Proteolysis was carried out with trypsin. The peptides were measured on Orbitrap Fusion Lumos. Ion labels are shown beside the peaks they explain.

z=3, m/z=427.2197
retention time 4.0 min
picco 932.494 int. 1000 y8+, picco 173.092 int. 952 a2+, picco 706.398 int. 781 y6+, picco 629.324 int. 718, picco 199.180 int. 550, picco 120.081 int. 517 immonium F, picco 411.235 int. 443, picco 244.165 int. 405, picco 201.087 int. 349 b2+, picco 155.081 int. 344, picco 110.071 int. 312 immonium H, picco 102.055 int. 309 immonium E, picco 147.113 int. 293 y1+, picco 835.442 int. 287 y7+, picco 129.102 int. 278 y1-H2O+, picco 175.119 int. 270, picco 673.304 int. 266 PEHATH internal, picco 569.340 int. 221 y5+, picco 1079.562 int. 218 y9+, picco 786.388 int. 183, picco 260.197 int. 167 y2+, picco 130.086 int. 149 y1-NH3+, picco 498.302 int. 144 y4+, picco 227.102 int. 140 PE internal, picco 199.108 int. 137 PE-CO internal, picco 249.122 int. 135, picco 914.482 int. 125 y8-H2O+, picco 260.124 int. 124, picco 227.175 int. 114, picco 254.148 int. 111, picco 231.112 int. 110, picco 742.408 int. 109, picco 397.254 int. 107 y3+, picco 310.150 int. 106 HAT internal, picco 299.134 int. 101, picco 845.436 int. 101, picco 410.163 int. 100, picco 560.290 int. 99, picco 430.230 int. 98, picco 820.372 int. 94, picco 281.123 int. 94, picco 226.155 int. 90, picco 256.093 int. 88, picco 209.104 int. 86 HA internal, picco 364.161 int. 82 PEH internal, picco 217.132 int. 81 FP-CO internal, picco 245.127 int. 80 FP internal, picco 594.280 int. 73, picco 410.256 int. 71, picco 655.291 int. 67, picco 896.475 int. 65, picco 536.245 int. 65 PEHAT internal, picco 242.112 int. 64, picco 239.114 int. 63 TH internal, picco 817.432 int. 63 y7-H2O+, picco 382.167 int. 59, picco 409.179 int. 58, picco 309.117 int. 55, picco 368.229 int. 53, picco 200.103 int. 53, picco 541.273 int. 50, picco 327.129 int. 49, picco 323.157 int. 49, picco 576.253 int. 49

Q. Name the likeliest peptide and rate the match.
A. AEFPEHATHLK
Estimated confidence: 99%

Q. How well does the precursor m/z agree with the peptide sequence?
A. Calculated m/z: 427.2192; error: +1.2 ppm.

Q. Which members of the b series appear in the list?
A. b2.

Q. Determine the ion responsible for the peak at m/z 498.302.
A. The annotation at m/z 498.302 is y4+, which stands for the last 4 residues (THLK), charge 1+.